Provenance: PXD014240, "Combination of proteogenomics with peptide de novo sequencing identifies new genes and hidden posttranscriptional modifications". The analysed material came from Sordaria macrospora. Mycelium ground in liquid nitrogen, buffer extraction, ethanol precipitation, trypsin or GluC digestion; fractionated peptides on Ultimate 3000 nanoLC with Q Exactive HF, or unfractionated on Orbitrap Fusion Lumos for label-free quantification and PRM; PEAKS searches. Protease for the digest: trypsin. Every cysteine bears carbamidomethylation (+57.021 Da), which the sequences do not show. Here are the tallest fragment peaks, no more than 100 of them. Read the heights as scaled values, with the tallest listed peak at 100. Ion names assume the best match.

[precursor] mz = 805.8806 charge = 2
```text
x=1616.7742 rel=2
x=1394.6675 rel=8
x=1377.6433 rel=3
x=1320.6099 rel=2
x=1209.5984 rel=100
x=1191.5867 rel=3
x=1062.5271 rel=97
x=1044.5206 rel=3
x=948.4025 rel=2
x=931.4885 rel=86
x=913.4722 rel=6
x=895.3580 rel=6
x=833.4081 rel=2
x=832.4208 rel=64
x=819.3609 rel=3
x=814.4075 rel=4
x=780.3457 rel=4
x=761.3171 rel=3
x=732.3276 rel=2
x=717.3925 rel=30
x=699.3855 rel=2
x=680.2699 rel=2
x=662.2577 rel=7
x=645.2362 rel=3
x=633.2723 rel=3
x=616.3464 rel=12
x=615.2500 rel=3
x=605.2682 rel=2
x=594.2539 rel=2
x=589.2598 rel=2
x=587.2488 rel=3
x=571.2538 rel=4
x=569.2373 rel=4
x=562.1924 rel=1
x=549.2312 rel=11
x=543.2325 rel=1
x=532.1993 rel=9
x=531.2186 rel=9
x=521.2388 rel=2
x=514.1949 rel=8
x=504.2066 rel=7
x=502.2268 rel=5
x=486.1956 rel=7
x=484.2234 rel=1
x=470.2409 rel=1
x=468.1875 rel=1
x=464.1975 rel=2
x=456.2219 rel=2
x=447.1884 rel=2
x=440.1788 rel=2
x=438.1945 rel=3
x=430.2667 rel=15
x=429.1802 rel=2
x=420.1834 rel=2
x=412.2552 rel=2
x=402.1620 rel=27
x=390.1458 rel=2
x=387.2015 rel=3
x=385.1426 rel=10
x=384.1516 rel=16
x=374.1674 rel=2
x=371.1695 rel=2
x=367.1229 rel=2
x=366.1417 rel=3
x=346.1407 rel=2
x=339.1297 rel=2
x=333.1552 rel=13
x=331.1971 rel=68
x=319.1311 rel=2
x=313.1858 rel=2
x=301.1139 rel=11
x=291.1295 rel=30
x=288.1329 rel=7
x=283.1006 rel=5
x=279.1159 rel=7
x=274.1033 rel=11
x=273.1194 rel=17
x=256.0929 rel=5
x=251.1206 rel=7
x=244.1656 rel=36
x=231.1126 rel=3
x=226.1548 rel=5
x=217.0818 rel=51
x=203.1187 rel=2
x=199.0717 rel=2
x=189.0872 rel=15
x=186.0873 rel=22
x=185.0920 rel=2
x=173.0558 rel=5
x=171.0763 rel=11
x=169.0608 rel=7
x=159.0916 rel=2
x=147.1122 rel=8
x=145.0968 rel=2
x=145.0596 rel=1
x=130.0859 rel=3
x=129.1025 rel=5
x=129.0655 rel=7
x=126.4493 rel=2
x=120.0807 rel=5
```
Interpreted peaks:
147.11 y1 +K
244.17 y2 +P
331.20 y3 +S
430.27 y4 +V
616.35 y5 +W
717.39 y6 +T
832.42 y7 +D
931.49 y8 +V
1062.53 y9 +M
1209.60 y10 +F
1394.67 y12 +GQ
217.08 b2 +TD
274.10 b3 +G
402.16 b4 +Q
549.23 b5 +F
680.27 b6 +M
129.10 y1-H2O
130.09 y1-NH3
226.15 y2-H2O
313.19 y3-H2O
412.26 y4-H2O
699.39 y6-H2O
814.41 y7-H2O
913.47 y8-H2O
1044.52 y9-H2O
1191.59 y10-H2O
1377.64 y12-NH3
199.07 b2-H2O
256.09 b3-H2O
384.15 b4-H2O
531.22 b5-H2O
532.20 b5-NH3
662.26 b6-H2O
189.09 a2
374.17 a4
521.24 a5
145.06 internal-DG-CO
173.06 internal-DG
185.09 internal-SP
186.09 internal-GQ
251.12 internal-FM-CO
279.12 internal-FM
288.13 internal-TW
301.11 internal-DGQ
333.16 internal-GQF
346.14 internal-MVD
387.20 internal-TWV
447.19 internal-MVDT
464.20 internal-GQFM
470.24 internal-WVSP
502.23 internal-VDTW
120.08 immonium F
159.09 immonium W
Shortlist:
- TDGQFMVDTWVSPK, probability 0.99
Precursor mass error: +1.2 ppm | Intensity explained: 81% | Bond coverage: 12 of 13 | Order taken from the database: T1-D2